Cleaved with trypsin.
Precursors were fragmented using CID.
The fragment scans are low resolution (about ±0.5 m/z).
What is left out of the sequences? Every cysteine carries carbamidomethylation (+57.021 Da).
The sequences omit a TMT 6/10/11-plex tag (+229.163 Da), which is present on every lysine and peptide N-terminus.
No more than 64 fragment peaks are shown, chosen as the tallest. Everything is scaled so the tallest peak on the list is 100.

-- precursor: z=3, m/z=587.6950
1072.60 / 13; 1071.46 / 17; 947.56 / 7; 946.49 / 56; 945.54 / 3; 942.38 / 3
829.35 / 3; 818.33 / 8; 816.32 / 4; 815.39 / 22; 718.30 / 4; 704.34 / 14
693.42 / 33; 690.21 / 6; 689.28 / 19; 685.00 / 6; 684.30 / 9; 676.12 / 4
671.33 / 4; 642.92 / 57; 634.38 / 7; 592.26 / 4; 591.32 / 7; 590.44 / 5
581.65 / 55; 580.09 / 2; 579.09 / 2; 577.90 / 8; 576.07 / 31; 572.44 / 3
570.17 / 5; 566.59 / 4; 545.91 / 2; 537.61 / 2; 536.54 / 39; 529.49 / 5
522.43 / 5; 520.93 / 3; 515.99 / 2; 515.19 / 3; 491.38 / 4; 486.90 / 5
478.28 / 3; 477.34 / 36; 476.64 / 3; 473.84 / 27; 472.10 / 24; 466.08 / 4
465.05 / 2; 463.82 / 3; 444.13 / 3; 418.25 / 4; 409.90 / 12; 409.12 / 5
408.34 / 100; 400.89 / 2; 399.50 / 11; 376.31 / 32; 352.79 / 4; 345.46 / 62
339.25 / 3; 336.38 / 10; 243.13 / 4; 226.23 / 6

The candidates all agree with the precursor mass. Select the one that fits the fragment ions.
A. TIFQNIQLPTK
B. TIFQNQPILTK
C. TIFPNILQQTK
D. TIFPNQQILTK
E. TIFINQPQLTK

E

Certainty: 99%
Fragment ions:
* 376.31 = y(1)
* 399.50 = y(5)-H2O++
* 408.34 = y(5)++
* 409.90 = b(5)++
* 444.13 = b(2)
* 472.10 = y(6)++
* 473.84 = b(6)++
* 477.34 = y(2)
* 478.28 = y(2) isotope
* 522.43 = b(7)++
* 529.49 = y(7)++
* 581.65 = precursor-H2O+++
* 590.44 = y(3)
* 591.32 = b(3)
* 642.92 = b(9)++
* 684.30 = b(10)-H2O++
* 693.42 = b(10)++
* 704.34 = b(4)
* 718.30 = y(4)
* 815.39 = y(5)
* 816.32 = y(5) isotope
* 818.33 = b(5)
* 946.49 = b(6)
* 947.56 = b(6) isotope